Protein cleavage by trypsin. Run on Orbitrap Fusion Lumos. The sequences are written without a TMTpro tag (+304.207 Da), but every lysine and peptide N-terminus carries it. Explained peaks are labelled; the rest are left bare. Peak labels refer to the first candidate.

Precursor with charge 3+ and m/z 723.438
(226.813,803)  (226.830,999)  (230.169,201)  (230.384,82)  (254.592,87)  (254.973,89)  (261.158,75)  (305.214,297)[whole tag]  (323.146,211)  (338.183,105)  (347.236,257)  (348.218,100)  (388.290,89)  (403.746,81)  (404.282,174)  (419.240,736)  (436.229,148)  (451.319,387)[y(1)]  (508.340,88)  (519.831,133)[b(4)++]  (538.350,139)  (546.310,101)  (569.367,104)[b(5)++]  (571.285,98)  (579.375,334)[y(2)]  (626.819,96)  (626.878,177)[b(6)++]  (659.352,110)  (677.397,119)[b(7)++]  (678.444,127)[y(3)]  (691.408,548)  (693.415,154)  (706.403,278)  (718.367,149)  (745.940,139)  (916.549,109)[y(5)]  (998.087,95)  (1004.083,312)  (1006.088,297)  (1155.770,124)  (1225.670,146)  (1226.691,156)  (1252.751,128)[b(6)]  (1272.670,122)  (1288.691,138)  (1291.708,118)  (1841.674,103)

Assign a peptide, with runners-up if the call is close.
KGPFVDTHVQK - 99%